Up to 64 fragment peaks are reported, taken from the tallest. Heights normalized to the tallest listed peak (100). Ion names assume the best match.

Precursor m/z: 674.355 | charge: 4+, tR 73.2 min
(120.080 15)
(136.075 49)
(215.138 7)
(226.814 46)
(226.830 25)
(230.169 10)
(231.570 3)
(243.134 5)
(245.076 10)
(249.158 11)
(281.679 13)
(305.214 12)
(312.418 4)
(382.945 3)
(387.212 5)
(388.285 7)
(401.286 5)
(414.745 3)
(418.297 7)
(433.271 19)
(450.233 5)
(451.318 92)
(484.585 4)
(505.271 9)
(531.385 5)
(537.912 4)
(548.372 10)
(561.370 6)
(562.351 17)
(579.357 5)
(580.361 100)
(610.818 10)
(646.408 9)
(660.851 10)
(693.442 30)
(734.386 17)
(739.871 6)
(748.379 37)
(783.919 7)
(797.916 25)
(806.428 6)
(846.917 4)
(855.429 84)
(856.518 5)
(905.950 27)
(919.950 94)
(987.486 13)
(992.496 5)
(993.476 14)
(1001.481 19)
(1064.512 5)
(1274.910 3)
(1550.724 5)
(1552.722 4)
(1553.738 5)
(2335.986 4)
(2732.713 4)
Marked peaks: 120.08 [immonium F]; 136.08 [immonium Y]; 215.14 [internal LE-CO]; 243.13 [internal LE]; 245.08 [internal DE]; 281.68 [y2-H2O++]; 305.21 [cleaved tag]; 433.27 [b1]; 451.32 [y1]; 505.27 [b6++]; 562.35 [y2-H2O]; 580.36 [y2]; 610.82 [b8++]; 693.44 [y3]; 739.87 [b10-NH3++]; 748.38 [b10++]; 797.92 [b11++]; 846.92 [b12-NH3++]; 855.43 [b12++]; 919.95 [b13++]; 1001.48 [b14++]
Proposed sequence: [+304.2071]-QFGESRPNQFVDEYLEK[+304.2071] - 0.99
Formula: C109[13C]14H186N26[15N]4O37
Intensity explained: 68%
Bonds covered: 10 of 16
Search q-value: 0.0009
Protein match: DUF2249 domain-containing protein (Bd2605, Q6MK11)
Taxon: Bdellovibrio bacteriovorus
Neutral mass: 2693.391 Da

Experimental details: The sample was taken from Bdellovibrio bacteriovorus HD100. Experimental condition: strain: HD100 and K-12 MG1655; material: cell pellet; genotype: wild type; medium: Ca/HEPES buffer. The proteins underwent trypsin digestion. MS instrument: Orbitrap Fusion Lumos.